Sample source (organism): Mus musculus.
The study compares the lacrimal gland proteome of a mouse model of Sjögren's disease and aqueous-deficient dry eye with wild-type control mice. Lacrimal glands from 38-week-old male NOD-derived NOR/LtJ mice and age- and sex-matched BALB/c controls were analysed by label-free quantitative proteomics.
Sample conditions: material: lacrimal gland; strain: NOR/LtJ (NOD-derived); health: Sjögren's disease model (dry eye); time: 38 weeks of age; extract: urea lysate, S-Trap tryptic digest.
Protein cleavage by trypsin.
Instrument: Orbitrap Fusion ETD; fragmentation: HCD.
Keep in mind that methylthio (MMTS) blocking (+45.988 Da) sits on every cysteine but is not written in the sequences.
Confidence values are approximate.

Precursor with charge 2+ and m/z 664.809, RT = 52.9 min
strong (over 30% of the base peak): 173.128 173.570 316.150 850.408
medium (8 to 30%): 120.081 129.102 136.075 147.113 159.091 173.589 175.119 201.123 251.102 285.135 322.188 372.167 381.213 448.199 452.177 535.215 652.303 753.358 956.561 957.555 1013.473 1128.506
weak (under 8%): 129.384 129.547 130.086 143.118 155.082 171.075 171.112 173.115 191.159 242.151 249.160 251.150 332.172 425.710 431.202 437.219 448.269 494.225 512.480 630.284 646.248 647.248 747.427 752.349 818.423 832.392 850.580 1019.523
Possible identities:
* SLDYPTSAFGDR [very high, 99%]
Molecular formula: C58H85N15O21
Theoretical neutral mass: 1327.6044 Da
Backbone bonds with an ion: 6 of 11
Measured neutral mass: 1327.603 Da
Stretches of unproven order: S1-L2, S7-D11
Labelled peaks:
120.08 → imm(F)
136.08 → imm(Y)
173.13 → a2
175.12 → y1
201.12 → b2
316.15 → b3
425.71 → y8++
652.30 → y6
753.36 → y7
832.39 → y8-H2O
850.41 → y8
1013.47 → y9
1128.51 → y10